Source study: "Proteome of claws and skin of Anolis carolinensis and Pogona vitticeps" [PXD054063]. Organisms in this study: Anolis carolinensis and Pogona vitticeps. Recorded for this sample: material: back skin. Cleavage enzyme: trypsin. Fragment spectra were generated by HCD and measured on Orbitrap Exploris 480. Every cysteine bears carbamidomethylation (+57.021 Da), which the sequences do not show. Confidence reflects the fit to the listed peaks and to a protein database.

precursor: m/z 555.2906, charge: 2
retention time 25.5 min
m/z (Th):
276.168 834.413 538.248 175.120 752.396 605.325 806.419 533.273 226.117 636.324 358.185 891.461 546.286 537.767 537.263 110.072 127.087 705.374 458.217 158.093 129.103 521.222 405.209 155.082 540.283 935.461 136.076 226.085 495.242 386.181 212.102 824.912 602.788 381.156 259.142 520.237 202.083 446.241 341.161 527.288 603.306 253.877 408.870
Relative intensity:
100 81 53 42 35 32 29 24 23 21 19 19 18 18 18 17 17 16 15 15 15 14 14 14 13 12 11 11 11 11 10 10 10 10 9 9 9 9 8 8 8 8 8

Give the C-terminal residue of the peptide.
Arginine (R)

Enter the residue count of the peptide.
Peptide length = 9 residues.

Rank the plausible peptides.
1. SNRFTVETR - 99%

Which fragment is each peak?
m/z 158.093: y(1)-NH3
m/z 175.120: y(1)
m/z 202.083: b(2)
m/z 259.142: y(2)-NH3
m/z 276.168: y(2)
m/z 341.161: b(3)-NH3
m/z 358.185: b(3)
m/z 405.209: y(3)
m/z 446.241: y(7)-NH3^2+
m/z 546.286: parent-H2O^2+
m/z 605.325: y(5)
m/z 705.374: b(6)
m/z 752.396: y(6)
m/z 806.419: a(7)
m/z 834.413: b(7)
m/z 935.461: b(8)